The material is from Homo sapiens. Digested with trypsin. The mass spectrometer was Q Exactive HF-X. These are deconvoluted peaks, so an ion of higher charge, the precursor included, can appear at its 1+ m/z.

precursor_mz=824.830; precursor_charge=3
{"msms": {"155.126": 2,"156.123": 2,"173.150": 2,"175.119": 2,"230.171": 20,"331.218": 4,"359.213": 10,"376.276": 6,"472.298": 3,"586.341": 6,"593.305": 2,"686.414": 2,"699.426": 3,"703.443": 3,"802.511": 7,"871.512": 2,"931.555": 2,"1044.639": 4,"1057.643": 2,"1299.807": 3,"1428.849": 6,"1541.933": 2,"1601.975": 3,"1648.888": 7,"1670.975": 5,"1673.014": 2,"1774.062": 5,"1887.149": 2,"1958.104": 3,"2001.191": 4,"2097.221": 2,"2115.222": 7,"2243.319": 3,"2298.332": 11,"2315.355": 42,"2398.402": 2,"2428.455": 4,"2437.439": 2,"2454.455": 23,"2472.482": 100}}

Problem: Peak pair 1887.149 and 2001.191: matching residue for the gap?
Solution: The interval measures 114.042 and matches asparagine (N), residue mass 114.043.

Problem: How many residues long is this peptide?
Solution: Residue count: 17.

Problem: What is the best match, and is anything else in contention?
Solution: [TMT6plex]-ELNITAAK[TMT6plex]EIEVGGGRK[TMT6plex]
Confidence: 99%

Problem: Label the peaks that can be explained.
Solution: 230.171 tag ion, 331.218 a1, 359.213 b1, 376.276 y1, 472.298 b2, 586.341 b3, 686.414 y5-NH3, 699.426 b4, 703.443 y5, 802.511 y6, 871.512 b6, 931.555 y7, 1044.639 y8, 1057.643 y16++, 1299.807 b8, 1428.849 b9, 1541.933 b10, 1601.975 y11, 1670.975 b11, 1673.014 y12, 1774.062 y13, 1887.149 y14, 2001.191 y15, 2097.221 b16, 2472.482 precursor

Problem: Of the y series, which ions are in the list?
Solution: y1, y5, y6, y7, y8, y11, y12, y13, y14, y15 and y16.

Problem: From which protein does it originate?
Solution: Small ribosomal subunit protein eS7 (RPS7, P62081), residues 42 to 58.

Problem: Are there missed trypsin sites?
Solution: 2, after K8 and R16.